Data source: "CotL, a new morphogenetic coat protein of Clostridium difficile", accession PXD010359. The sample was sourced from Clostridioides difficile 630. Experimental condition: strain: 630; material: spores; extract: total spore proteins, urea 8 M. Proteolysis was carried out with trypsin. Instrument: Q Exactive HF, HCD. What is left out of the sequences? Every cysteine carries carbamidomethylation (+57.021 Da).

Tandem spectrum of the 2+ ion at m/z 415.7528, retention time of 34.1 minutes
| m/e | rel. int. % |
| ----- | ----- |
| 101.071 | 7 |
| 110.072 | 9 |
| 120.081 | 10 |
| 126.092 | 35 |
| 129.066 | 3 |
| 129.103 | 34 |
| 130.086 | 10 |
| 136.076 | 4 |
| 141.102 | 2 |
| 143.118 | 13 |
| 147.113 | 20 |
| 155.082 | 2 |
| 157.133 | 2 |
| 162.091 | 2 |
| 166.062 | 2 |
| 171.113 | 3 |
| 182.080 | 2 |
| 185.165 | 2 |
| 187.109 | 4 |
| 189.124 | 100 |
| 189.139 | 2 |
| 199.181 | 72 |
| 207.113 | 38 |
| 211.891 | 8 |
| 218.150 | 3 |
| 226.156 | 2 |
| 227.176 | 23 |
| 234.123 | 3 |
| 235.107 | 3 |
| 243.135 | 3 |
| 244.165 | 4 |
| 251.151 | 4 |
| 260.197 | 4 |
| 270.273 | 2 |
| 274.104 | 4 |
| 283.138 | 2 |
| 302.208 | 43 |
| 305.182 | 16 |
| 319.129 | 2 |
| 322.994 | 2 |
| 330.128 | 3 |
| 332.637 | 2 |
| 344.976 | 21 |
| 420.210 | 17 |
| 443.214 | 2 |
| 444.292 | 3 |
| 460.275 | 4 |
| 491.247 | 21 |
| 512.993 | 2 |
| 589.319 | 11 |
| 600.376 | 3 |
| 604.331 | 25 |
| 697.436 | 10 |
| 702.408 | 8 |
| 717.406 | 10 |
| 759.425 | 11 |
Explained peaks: 147.11: y1 +K, 218.15: y2 +A, 305.18: y3 +S, 420.21: y4 +N(deam), 491.25: y5 +A, 604.33: y6 +I, 227.18: b2 +IL, 129.10: y1-H2O, 130.09: y1-NH3, 199.18: a2, 274.10: internal AN(deam)S
Potential peptides: {"ILIAN(deam)SAK": 0.99}
Mods: deamidation on N5; Molecular formula: C37H67N9O12; Monoisotopic mass: 829.4909 Da; Bond coverage: 6 of 7; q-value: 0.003; Protein match: tRNA/rRNA methyltransferase, TrmH family, group3 (CD630_00550, Q18CE0); Residues: 26-33; Residues whose order the peaks leave open: none